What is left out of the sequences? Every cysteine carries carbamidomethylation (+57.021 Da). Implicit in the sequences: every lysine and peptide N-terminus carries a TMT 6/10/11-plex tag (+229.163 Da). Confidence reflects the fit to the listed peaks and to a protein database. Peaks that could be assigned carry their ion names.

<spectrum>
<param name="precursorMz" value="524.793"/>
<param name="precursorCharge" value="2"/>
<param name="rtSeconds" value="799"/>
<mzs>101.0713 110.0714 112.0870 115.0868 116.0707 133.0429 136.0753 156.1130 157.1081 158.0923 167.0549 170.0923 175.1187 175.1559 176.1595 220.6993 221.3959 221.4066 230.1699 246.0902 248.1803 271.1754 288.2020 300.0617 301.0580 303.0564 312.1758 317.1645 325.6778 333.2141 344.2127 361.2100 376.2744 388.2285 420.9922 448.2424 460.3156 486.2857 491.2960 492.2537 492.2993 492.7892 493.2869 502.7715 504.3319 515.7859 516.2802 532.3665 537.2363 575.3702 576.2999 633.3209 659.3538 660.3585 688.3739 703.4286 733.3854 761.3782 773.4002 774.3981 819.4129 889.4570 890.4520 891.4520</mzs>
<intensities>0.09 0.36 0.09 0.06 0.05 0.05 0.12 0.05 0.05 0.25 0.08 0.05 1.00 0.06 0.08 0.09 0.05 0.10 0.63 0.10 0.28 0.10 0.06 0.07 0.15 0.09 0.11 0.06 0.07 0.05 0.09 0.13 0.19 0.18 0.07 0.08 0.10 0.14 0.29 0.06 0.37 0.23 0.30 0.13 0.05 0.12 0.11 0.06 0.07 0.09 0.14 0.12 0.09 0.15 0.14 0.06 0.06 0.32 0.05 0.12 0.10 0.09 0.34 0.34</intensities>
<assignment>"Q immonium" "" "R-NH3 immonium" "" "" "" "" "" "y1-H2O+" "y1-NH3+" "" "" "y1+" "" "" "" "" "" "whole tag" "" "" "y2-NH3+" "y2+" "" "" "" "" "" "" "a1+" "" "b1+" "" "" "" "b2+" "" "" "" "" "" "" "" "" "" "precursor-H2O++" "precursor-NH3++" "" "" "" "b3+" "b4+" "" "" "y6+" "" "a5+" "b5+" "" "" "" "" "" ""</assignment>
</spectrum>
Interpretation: MSQGQLR
Confidence: 99%
Could also be: none close
Modified residues: only the fixed ones
Monoisotopic mass: 1047.5698 Da
Share of listed intensity explained: 38%
Backbone bonds with an ion: 6 of 6
Termini: one end was not made by the enzyme
Residues whose order the peaks leave open: none

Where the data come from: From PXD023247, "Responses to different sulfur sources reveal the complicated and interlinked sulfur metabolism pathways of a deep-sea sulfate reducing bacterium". This sample is of Oceanidesulfovibrio marinus origin. Protease: trypsin. Spectra were recorded on Q Exactive Plus using HCD fragmentation.